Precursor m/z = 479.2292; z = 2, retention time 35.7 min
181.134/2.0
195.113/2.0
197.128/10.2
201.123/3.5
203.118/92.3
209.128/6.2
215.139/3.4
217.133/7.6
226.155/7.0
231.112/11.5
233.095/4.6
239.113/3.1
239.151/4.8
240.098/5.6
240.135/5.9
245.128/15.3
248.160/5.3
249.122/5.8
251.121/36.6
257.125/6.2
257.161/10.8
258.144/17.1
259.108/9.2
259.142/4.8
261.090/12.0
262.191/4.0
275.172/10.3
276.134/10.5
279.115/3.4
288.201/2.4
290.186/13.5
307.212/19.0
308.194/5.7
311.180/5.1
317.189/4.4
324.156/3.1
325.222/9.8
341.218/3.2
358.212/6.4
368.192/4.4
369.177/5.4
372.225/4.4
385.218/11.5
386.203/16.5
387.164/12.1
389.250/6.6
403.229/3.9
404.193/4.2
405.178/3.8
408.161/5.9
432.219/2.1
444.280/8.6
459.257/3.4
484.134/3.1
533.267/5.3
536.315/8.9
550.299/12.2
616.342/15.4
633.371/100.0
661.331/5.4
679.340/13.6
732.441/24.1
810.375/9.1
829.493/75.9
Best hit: FMEFQQK
Match confidence: high, 99%
PTMs: none | Monoisotopic mass: 956.4426 Da | Mass error: +1.3 ppm | Intensity explained: 21% | Protein's organism: Leishmania mexicana | Order taken from the database: Q6-K7
Identified fragments: 275.172 [y2], 403.229 [y3], 550.299 [y4], 679.340 [y5], 810.375 [y6], 279.115 [b2], 408.161 [b3], 257.161 [y2-H2O], 258.144 [y2-NH3], 385.218 [y3-H2O], 386.203 [y3-NH3], 533.267 [y4-NH3], 661.331 [y5-H2O], 251.121 [a2]
Probably co-isolated: KPVPFLTR (2+), giving 226.155 [b2], 325.222 [b3], 389.250 [y3], 536.315 [y4], 633.371 [y5], 732.441 [y6], 829.493 [y7]

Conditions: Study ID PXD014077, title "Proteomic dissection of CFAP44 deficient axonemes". The sample was obtained from Leishmania mexicana MHOM/GT/2001/U1103. Experimental condition: strain: MHOM/GT/2001/U1103 Cas9 T7; material: flagellar skeletons (axonemes) of promastigotes; genotype: parental (Cas9 T7); extract: detergent- and salt-insoluble flagellar skeleton fraction. The peptides come from proteins digested with trypsin. Spectra from Q Exactive, fragmentation method HCD.